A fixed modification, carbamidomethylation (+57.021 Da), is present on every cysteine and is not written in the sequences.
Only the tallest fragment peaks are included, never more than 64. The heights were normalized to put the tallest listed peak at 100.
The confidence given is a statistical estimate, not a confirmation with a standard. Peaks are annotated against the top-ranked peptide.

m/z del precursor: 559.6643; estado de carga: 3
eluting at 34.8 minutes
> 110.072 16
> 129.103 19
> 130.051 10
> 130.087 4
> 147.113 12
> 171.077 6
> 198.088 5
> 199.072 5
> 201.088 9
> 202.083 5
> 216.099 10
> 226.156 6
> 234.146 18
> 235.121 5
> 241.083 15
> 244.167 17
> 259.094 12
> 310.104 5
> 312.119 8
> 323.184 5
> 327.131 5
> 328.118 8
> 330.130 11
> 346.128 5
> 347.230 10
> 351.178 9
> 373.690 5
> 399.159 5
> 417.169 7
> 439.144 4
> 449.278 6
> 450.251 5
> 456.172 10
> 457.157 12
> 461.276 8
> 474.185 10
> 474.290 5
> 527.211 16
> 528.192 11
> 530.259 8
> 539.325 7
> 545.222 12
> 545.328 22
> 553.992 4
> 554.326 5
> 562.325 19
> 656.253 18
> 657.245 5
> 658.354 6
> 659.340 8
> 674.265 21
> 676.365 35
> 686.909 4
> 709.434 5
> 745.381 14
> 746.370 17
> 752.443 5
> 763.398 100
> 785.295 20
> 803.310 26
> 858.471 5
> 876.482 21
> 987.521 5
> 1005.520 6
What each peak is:
y1 +K: 147.113
y2 +P: 244.167
y6: 752.443
b4: 351.178
b5 +V: 450.251
y1-H2O: 129.103
y1-NH3: 130.087
y2-H2O: 226.156
b11-H2O 2+: 554.326
a4: 323.184
parent-NH3 3+: 553.992
immonium H: 110.072
Peptide call: GGVHVKLPHLSK[Carbamyl]HPK
Conf.: 0.35
Could also be: something unlisted (prob. 0.65)
Precursor neutral mass: 1675.971 Da

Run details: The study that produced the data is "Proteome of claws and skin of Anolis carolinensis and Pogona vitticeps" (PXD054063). The study's record names Anolis carolinensis and Pogona vitticeps. Recorded for this sample: material: back skin. Enzyme used for proteolysis: trypsin. Acquisition details: instrument Orbitrap Exploris 480, fragmentation HCD.